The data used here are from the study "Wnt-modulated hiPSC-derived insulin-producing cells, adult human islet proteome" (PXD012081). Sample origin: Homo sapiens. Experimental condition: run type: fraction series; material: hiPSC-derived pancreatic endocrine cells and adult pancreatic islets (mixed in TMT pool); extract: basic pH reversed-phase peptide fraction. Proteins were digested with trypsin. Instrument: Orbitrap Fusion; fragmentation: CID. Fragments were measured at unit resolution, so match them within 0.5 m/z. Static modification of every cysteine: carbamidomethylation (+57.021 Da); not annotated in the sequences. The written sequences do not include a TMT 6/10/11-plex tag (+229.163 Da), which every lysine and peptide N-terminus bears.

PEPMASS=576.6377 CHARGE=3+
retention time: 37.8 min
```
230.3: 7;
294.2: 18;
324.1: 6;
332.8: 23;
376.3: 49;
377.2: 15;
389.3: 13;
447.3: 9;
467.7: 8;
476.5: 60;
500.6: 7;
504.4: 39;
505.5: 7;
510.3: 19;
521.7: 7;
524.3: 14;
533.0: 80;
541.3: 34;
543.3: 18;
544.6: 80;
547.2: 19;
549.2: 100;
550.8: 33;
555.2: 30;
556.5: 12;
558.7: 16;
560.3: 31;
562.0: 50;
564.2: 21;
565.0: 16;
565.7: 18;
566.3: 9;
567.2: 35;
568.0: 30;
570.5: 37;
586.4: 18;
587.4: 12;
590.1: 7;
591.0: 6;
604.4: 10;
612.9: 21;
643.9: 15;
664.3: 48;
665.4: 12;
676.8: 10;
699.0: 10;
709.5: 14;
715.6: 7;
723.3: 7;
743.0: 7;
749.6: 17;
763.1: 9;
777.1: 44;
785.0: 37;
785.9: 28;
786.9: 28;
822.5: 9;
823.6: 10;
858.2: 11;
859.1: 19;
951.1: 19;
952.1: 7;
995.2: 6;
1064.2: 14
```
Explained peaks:
y3(2+)	332.8
y1	376.3
y1+i	377.2
y4(2+)	389.3
b6(2+)	476.5
y2	504.4
y2+i	505.5
y6(2+)	510.3
b7(2+)	533.0
b3	549.2
precursor-18(3+)	570.5
y7(2+)	590.1
b8(2+)	612.9
y3	664.3
y3+i	665.4
b9(2+)	676.8
y4	777.1
Best candidate: VGYCNQLCQK
Conf.: near certain, 99%
Competing matches: -
Mods: only the fixed ones | Formula: C68[13C]8H124N18[15N]2O21S2 | Error: +0.7 ppm | Explained intensity: 41% | Bonds covered: 6 of 9 | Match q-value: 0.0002 | Source protein: Ubiquitin carboxyl-terminal hydrolase 19 (USP19, O94966) | Protein's organism: Homo sapiens | Residues whose order the peaks leave open: V1-Y3, N5-Q6